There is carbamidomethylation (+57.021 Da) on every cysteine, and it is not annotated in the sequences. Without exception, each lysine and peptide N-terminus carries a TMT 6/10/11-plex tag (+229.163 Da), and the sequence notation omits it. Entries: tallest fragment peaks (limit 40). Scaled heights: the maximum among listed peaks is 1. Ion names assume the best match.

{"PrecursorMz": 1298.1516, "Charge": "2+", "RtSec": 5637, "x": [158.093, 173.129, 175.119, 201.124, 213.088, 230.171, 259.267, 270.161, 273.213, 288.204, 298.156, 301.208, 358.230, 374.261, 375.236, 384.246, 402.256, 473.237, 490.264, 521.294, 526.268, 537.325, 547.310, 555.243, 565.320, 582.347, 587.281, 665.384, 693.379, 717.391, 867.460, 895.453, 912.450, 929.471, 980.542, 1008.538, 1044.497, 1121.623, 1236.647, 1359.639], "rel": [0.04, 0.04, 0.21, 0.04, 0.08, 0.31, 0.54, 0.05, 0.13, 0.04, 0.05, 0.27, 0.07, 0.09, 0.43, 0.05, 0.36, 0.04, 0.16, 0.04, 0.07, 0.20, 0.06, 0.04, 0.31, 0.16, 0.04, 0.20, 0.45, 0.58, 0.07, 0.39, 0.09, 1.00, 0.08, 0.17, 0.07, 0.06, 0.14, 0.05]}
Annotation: y1 at 175.119; y2 at 288.204; y3 at 375.236; y4 at 490.264; y6 at 717.391; y8 at 929.471; y9 at 1044.497; y12 at 1359.639; b1 at 301.208; b2 at 402.256; b3 at 565.320; b4 at 693.379; b5 at 895.453; b6 at 1008.538; b7 at 1121.623; b8 at 1236.647; y1-17 at 158.093; y4-17 at 473.237; y5-17 at 587.281; y8-17 at 912.450; b2-18 at 384.246; b3-18 at 547.310; a1 at 273.213; a2 at 374.261; a3 at 537.325; a4 at 665.384; a5 at 867.460; a6 at 980.542; IS-28 internal at 173.129; IS internal at 201.124; DP internal at 213.088; PDLND internal at 555.243; whole tag at 230.171
Likeliest peptide: ATYQW[Oxidation]LIDISDDPDLNDSLR (prob. 0.90)
Molecular formula: C111[13C]4H176N27[15N]O40
Error: +7.1 ppm
Matched intensity: 87%
Bond coverage: 15 of 19

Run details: In terms of species, the sample is from Bacillus subtilis PY79. Peptides were generated by digestion with trypsin. Tandem mass spectra were obtained on Orbitrap Fusion.